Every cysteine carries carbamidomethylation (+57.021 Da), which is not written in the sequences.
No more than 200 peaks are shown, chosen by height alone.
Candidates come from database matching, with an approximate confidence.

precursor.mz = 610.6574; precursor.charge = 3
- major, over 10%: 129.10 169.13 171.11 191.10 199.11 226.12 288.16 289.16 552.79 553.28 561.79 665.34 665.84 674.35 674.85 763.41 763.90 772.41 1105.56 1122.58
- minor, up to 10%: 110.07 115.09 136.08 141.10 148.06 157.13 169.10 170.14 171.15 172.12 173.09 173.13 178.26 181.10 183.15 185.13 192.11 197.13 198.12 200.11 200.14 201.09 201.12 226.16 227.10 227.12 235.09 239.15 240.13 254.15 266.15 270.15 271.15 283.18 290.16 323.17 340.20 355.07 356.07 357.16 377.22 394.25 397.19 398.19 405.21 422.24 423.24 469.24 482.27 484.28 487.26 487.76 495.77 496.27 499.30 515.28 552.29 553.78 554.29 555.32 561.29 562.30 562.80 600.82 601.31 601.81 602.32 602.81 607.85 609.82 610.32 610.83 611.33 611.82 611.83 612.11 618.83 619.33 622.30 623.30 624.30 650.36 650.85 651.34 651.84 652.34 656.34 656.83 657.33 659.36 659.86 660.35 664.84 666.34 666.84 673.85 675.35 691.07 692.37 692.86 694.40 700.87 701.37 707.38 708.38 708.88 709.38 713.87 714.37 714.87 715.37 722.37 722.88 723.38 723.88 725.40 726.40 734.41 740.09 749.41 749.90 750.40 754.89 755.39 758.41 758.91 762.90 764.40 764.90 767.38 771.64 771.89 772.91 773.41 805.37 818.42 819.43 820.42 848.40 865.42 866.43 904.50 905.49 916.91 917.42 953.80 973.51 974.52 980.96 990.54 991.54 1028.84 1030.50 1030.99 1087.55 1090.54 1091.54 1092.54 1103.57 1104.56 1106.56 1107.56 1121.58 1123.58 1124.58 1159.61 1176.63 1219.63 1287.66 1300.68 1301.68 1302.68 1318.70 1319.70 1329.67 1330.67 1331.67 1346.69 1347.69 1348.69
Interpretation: QKGGKPEPPAMPQPVPTA [90%]
PTMs: none | Theoretical neutral mass: 1828.9506 Da | Explained intensity: 46% | Backbone bonds with an ion: 8 of 17 | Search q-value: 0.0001 | Source protein: Small ribosomal subunit protein uS3 (RPS3, P23396) | Taxon: Homo sapiens | Neutral mass: 1828.950 Da | Residues the ladder does not order: Q1-K5, P6-E7, P8-A10, P12-Q13, T17-A18
Explained peaks:
- 141.10: int(PA-CO)
- 169.10: int(PA)
- 169.13: int(PV-CO)
- 170.14: int(PV-CO) isotope
- 171.11: int(PT-CO)
- 172.12: int(PT-CO) isotope
- 173.09: y2-H2O+
- 181.10: int(PT-H2O)
- 191.10: y2+
- 192.11: y2+ isotope
- 197.13: int(PV)
- 198.12: int(PQ-CO)
- 199.11: int(PT)
- 200.11: int(PT) isotope
- 226.12: int(PQ)
- 226.16: int(KP)
- 227.10: int(PE)
- 227.12: int(PQ) isotope
- 239.15: b2-H2O+
- 240.13: b2-NH3+
- 266.15: int(PPA)
- 270.15: y3-H2O+
- 271.15: y3-H2O+ isotope
- 283.18: int(GKP)
- 288.16: y3+
- 289.16: y3+ isotope
- 290.16: y3+ 2nd isotope
- 323.17: int(PQP)
- 340.20: int(GGKP)
- 357.16: int(MPQ)
- 397.19: int(PPAM)
- 398.19: int(PPAM) isotope
- 422.24: int(PQPV)
- 423.24: int(PQPV) isotope
- 482.27: b5-NH3+
- 484.28: y5+
- 487.26: b10-NH3++
- 487.76: b10-NH3++ isotope
- 495.77: b10++
- 499.30: b5+
- 552.29: b11-H2O++
- 561.29: b11++
- 600.82: b12-H2O++
- 622.30: int(PPAMPQ)
- 664.84: b13-H2O++
- 673.85: b13++
- 692.37: y7-NH3+
- 707.38: b7-H2O+
- 722.37: b14++
- 725.40: b7+
- 762.90: b15-H2O++
- 973.51: b10-NH3+
- 974.52: b10-NH3+ isotope
- 990.54: b10+
- 991.54: b10+ isotope
- 1103.57: b11-H2O+
- 1104.56: b11-NH3+
- 1105.56: b11-NH3+ isotope
- 1106.56: b11-NH3+ 2nd isotope
- 1107.56: b11-NH3+ 3rd isotope
- 1121.58: b11+
- 1318.70: a13+
- 1319.70: a13+ isotope
- 1329.67: b13-NH3+
- 1346.69: b13+

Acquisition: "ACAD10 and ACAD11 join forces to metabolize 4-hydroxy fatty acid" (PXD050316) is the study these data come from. The biological material was derived from Homo sapiens. HA/SBP-tagged ACAD10 affinity-purified from HepG2 lysate with anti-HA or streptavidin beads; S-Trap digestion with trypsin/LysC; nano-LC reversed-phase C18 gradient; Orbitrap Fusion Lumos DDA with HCD, Orbitrap MS1/MS2; Proteome Discoverer Sequest search. Sample details: material: cell lysate affinity pull-down; extract: anti-HA pull-down. MS/MS on Orbitrap Fusion Lumos, fragmentation by HCD.